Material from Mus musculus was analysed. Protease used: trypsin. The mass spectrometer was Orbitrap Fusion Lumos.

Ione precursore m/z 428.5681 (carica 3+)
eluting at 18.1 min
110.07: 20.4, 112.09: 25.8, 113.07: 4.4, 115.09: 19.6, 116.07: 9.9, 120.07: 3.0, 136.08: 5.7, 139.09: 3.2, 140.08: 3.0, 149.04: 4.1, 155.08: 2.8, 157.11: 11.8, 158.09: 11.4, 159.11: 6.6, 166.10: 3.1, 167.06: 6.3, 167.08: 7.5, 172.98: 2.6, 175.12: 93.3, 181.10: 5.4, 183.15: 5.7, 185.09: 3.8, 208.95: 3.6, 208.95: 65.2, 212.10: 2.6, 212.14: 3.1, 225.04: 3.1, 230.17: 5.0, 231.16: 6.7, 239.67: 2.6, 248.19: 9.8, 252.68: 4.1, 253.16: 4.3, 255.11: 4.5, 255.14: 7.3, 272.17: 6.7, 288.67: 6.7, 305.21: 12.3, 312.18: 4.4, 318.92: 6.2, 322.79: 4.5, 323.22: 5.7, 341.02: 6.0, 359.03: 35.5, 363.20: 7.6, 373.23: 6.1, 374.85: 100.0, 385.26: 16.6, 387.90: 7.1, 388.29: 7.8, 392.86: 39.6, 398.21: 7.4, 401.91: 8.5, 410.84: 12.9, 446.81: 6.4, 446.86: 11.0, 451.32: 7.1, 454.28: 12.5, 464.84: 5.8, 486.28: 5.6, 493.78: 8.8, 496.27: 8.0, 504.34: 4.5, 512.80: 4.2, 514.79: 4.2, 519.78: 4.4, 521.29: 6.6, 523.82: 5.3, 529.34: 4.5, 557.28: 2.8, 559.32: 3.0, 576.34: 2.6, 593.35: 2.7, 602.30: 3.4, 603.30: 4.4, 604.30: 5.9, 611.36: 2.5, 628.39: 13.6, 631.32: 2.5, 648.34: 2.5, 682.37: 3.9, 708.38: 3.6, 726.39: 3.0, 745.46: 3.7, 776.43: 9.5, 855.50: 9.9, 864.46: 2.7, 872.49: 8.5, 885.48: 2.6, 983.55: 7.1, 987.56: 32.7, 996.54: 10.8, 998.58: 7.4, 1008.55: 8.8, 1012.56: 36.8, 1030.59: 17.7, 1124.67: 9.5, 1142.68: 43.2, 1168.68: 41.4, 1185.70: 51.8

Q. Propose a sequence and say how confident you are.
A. [TMTpro]-RDRS[Phospho]LPR
Conf.: 0.85
Lower-ranked matches: [TMTpro]-RDRS[Phospho]PIR (0.15)
More than one sequence is compatible with the scan.

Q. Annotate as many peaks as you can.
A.
175.12,y1
112.09,imm. R-NH3
385.26,y3
454.28,y4-H3PO4
305.21,whole tag
157.11,y1-H2O
158.09,y1-NH3
363.20,y6-H3PO4++
255.14,y2-NH3
288.67,b2++
231.16,b1++
272.17,y2
559.32,b2-NH3
576.34,b2